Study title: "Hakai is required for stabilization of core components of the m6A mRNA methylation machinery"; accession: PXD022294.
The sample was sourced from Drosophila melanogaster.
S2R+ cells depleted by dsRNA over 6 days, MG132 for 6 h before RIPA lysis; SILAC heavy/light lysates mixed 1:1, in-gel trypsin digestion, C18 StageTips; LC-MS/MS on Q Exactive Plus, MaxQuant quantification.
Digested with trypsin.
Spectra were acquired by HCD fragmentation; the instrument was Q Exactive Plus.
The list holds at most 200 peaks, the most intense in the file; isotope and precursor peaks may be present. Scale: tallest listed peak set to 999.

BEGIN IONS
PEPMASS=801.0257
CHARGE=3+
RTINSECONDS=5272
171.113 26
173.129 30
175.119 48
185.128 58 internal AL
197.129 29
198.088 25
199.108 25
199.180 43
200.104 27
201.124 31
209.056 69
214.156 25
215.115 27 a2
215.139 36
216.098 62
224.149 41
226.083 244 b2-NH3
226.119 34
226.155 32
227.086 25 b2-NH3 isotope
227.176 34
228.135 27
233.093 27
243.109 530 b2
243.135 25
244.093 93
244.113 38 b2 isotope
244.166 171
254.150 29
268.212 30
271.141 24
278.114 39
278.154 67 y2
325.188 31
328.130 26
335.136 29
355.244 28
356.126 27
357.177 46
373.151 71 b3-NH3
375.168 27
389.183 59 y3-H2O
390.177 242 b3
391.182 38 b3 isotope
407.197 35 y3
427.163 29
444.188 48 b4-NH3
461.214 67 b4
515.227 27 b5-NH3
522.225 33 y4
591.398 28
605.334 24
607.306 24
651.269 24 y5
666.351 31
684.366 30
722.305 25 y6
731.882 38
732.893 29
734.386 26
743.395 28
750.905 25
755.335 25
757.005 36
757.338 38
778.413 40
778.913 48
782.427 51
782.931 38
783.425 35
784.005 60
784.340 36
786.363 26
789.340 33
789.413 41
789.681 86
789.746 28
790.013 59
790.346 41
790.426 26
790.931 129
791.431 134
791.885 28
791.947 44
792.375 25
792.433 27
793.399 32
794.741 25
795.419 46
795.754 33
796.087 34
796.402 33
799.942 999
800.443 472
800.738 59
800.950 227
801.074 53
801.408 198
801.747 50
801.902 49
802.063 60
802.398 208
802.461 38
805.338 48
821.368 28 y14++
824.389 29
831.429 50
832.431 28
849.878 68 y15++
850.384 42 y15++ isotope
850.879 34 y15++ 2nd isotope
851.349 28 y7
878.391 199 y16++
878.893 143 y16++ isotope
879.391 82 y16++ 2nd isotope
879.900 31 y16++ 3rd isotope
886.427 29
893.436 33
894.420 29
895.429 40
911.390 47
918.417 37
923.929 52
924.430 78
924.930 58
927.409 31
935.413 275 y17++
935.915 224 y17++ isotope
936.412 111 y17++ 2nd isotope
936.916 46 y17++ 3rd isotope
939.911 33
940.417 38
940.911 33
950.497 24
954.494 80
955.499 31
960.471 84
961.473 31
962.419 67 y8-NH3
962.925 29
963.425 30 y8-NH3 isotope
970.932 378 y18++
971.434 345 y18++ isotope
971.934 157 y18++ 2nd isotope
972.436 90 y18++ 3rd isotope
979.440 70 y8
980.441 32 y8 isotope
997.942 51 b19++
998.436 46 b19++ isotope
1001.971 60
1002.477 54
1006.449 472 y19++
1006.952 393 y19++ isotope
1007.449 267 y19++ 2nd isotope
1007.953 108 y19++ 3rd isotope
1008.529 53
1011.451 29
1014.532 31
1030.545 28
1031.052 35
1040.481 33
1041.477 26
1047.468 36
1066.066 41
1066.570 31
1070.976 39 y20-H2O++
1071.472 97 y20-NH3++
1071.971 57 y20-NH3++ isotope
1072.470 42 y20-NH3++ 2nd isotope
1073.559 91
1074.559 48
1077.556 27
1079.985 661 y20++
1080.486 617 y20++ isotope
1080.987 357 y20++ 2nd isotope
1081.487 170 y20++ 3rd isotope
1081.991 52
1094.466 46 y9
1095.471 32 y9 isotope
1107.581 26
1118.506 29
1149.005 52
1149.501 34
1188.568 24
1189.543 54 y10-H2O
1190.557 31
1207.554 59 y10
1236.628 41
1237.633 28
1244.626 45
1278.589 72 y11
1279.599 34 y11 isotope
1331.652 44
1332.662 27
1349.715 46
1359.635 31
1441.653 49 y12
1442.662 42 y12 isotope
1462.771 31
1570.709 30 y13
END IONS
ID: NQFAANGGAEYALDKEAEDEMK [99%]
Calculated mass: 2400.0540 Da
Bond coverage: 19 of 21
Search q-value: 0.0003
Observed mass: 2400.055 Da